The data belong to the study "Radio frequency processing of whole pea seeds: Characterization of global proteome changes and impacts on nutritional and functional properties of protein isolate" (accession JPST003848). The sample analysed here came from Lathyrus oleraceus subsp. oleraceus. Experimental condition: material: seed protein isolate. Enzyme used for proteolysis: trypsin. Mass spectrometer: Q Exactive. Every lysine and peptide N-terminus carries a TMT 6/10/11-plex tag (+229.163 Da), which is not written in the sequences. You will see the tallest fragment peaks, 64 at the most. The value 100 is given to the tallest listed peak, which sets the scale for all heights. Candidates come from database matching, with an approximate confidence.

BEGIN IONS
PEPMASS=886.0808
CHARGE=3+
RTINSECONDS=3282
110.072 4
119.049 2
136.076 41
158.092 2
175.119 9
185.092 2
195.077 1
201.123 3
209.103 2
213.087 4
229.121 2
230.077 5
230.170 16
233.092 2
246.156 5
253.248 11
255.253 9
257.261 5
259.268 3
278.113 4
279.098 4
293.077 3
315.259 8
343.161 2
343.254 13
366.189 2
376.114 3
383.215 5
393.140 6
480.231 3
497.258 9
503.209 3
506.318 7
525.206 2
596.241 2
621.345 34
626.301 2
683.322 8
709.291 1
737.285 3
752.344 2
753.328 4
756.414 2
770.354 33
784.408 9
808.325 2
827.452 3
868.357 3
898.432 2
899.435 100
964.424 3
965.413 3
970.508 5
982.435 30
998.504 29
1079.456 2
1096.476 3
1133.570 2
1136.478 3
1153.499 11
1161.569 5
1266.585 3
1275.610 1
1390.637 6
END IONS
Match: IYDYDVYNDLGNPDSGENHAR
How sure: 99%
Mods: only the fixed ones | Precursor mass error: +6.2 ppm | Cleavages seen: 19 of 20 | Observed mass: 2655.221 Da
Matched peaks: immonium H at 110.072 | immonium Y at 136.076 | y1-NH3 at 158.092 | y1 at 175.119 | PD-CO internal at 185.092 | HA internal at 209.103 | PD internal at 213.087 | ND internal at 230.077 | intact tag at 230.170 | y2 at 246.156 | YN internal at 278.113 | YD internal at 279.098 | a1 at 315.259 | NDL internal at 343.161 | b1 at 343.254 | y3-NH3 at 366.189 | y3 at 383.215 | YND internal at 393.140 | y4-NH3 at 480.231 | y4 at 497.258 | b2 at 506.318 | b3 at 621.345 | y5 at 626.301 | y6 at 683.322 | y7-H2O at 752.344 | y7-NH3 at 753.328 | a4 at 756.414 | y7 at 770.354 | b4 at 784.408 | y8-NH3 at 868.357 | b5 at 899.435 | y9-H2O at 964.424 | y9-NH3 at 965.413 | a6 at 970.508 | y9 at 982.435 | b6 at 998.504 | y10-NH3 at 1079.456 | y10 at 1096.476 | a7 at 1133.570 | y11-NH3 at 1136.478 | y11 at 1153.499 | b7 at 1161.569 | y12 at 1266.585 | b8 at 1275.610 | b9 at 1390.637